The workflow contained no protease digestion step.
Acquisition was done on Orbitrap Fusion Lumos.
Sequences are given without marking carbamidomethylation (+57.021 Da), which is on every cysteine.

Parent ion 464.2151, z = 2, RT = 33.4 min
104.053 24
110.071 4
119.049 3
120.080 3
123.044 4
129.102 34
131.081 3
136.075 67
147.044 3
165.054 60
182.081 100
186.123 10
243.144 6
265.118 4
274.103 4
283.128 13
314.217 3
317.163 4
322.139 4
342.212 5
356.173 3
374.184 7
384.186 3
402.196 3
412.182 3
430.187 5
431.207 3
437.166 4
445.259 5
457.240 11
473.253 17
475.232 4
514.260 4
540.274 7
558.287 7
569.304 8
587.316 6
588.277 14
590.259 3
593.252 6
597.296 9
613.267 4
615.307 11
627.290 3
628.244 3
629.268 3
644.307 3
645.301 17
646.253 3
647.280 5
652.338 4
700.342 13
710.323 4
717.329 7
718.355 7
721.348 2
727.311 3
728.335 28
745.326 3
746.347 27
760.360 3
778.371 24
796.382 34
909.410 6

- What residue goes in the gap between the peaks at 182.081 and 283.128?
  Gap: 101.047 | Match: threonine (T) | Residue mass: 101.048

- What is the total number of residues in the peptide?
  It contains 9 residues.

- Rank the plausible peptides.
  MGKGVDGTY (confident, 99%)

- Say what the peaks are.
  y1 = 182.08 | Y immonium = 136.08 | y8 = 796.38 | b8-H2O = 728.34 | b8 = 746.35 | y8-H2O = 778.37 | M immonium = 104.05 | b7 = 645.30 | b5 = 473.25 | b6 = 588.28 | y2 = 283.13 | internal-GK = 186.12 | a8 = 718.36 | b4 = 374.18 | internal-GKG = 243.14 | y6-H2O = 593.25 | a5 = 445.26 | internal-GKGV = 342.21 | y2-H2O = 265.12 | b3 = 317.16 | y3-H2O = 322.14 | y4-H2O = 437.17 | internal-DGT = 274.10 | b7-H2O = 627.29 | b4-H2O = 356.17 | y7-H2O = 721.35

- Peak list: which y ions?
  y1, y2 and y8.

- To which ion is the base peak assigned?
  It is y1 at m/z 182.081: the last residue (Y), charge 1+.